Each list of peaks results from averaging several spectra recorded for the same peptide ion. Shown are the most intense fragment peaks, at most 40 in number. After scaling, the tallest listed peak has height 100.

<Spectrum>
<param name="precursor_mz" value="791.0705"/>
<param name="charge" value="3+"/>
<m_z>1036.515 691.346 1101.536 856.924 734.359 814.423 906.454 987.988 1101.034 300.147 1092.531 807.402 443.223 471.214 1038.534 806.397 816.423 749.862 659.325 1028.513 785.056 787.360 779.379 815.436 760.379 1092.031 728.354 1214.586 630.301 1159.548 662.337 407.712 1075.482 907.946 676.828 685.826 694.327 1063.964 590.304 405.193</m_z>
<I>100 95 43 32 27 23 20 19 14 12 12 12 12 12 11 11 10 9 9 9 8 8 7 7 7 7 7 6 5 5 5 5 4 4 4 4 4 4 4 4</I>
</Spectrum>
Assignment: GIEPYVTIFHWDVPQALEEK (0.99)
PTMs: none
Formula: C112H163N25O32
Intensity explained: 75%
Residues whose order the peaks leave open: G1-I2, F9-H10, D12-V13, P14-L17, E18-K20
Annotated peaks: b3 = 300.15, y3 = 405.19, y7++ = 407.71, int. FHW = 471.21, b6 = 659.33, y17+++ = 691.35, y18+++ = 734.36, y12++ = 749.86, b7 = 760.38, b13++ = 779.38, precursor-H2O+++ = 785.06, y13++ = 806.40, y7 = 814.42, y7 13C = 815.44, y14++ = 856.92, y15++ = 906.45, y16++ = 987.99, y9 = 1028.51, y17++ = 1036.52, y18-H2O++ = 1092.03, y18-NH3++ = 1092.53, y18++ = 1101.03, y10 = 1214.59

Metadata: Sample origin: Zea mays. These are CID spectra.